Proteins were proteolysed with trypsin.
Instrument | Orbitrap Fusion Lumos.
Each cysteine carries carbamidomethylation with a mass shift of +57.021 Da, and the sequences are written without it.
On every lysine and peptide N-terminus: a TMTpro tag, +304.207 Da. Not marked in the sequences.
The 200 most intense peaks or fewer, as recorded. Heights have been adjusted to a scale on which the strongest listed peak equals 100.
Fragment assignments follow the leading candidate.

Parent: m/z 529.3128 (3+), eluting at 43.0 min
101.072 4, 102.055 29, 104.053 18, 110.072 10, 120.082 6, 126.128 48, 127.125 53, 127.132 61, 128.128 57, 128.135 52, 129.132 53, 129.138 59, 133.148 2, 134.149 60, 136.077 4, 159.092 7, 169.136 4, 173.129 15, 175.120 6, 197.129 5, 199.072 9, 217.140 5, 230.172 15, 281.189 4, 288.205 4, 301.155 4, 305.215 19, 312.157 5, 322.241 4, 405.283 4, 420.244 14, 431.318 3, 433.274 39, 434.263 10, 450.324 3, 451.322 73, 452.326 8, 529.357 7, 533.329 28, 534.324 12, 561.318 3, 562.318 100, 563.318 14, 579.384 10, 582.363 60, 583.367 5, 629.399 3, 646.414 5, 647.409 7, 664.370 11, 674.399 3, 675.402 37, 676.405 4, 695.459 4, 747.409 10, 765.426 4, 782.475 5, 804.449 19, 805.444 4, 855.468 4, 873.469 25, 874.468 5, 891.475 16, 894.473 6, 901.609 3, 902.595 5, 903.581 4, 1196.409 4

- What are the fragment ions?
  y1 +K at 451.322 | y2 +M at 582.363 | y4 +SL at 782.475 | b1 +Q at 433.274 | b2 +E at 562.318 | b3 +L at 675.402 | b4 +E at 804.449 | b5 +S at 891.475 | b5-H2O at 873.469 | a1 at 405.283 | a2 at 534.324 | a3 at 647.409 | imm Q at 101.072 | imm E at 102.055 | imm M at 104.053 | intact tag at 305.215 | reporter at 126.128 | reporter at 127.125 | reporter at 127.132 | reporter at 128.128 | reporter at 128.135 | reporter at 129.132 | reporter at 129.138 | reporter at 133.148 | reporter at 134.149 | y1 iso1 at 452.326 | b2 iso1 at 563.318 | y2 iso1 at 583.367 | b3 iso1 at 676.405 | b5-H2O iso1 at 874.468

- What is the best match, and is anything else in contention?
  QELESLMK (99%)

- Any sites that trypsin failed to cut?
  It has none.

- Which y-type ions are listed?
  y1, y2 and y4.

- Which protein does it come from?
  Leucine zipper putative tumor suppressor 1 (Lzts1, P60853), residues 345 to 352.

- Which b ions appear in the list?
  b1, b2, b3, b4 and b5.